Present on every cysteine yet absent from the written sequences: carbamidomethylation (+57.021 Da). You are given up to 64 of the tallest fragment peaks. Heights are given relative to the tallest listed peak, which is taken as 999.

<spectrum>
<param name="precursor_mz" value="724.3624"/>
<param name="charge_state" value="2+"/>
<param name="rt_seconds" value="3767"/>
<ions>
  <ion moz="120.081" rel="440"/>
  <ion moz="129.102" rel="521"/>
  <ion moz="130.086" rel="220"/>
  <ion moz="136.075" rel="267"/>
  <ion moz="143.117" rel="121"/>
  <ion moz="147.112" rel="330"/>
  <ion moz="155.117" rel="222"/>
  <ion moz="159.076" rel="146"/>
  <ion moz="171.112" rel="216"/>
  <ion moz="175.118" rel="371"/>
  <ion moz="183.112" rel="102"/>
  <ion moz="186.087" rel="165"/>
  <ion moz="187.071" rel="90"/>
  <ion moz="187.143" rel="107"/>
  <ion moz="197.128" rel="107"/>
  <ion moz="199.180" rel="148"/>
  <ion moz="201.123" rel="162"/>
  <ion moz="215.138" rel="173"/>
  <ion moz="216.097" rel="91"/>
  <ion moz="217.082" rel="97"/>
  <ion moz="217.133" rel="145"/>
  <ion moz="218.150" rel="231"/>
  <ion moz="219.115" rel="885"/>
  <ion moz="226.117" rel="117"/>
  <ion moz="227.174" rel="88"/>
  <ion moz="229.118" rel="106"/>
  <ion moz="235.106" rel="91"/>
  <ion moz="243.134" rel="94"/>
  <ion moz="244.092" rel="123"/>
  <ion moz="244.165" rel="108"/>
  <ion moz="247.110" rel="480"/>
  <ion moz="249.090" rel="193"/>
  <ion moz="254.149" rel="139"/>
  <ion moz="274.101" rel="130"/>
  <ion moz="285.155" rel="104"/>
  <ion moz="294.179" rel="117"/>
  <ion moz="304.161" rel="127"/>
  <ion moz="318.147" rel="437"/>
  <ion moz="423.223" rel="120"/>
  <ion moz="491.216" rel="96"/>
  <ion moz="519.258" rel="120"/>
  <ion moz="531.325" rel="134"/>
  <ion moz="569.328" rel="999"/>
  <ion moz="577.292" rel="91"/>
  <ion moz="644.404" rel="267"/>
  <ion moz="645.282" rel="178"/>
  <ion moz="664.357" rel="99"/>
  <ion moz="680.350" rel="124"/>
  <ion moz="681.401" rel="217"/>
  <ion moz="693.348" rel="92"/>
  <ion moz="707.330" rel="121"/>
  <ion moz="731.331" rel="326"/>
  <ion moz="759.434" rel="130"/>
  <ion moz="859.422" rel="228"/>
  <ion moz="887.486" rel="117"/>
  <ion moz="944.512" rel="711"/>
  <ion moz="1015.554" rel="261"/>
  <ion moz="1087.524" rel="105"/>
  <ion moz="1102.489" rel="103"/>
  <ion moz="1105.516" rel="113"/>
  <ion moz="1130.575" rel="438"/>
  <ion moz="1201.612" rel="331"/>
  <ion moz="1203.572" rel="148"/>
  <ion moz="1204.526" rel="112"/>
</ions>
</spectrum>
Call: M(ox)VADAGGADISVAVR
Estimated confidence: high
Modifications: oxidation on M1
Molecular formula: C59H102N18O22S
Calculated monoisotopic mass: 1446.7137 Da
Precursor error: -2.4 ppm
Bonds covered: 9 of 14
Precursor neutral mass: 1446.710 Da
Order not fixed by the main ion series: M1-V2, G7-A8, S11-V14
Explained peaks: 175.118: y1+, 183.112: b2-CH4SO+, 186.087: internal AGG, 219.115: a2+, 244.092: internal DAG, 247.110: b2+, 254.149: b3-CH4SO+, 318.147: b3+, 531.325: y5+, 644.404: y6+, 759.434: y7+, 887.486: y9+, 944.512: y10+, 1015.554: y11+, 1130.575: y12+, 1201.612: y13+

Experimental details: The protease used was trypsin. Acquired on Q Exactive Plus with HCD.